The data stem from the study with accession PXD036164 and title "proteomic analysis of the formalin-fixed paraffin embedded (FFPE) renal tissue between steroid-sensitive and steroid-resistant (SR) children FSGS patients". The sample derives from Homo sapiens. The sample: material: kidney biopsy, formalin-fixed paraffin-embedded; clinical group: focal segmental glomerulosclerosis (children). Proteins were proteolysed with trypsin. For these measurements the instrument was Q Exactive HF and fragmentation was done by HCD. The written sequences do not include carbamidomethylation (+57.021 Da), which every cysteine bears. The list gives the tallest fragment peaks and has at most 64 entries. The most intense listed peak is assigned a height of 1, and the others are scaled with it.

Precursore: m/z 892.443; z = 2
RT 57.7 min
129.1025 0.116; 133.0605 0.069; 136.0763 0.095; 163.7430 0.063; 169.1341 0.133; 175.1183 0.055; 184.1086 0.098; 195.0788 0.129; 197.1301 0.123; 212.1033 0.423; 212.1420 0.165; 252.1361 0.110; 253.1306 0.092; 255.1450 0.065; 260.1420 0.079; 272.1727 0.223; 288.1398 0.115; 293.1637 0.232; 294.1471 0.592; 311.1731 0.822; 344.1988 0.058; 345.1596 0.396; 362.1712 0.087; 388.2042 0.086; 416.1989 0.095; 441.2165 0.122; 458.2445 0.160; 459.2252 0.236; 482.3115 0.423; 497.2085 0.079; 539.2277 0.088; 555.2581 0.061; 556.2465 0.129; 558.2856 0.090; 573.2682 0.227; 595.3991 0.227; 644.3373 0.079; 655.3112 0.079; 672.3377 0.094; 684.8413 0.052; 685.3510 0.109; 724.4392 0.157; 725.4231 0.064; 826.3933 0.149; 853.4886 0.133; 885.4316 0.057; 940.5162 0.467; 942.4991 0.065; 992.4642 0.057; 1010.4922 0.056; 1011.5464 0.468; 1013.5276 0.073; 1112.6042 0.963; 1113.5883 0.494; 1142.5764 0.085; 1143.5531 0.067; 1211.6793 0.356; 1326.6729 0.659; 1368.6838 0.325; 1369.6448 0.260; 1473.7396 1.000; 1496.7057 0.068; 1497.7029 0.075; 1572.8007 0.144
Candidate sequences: unassigned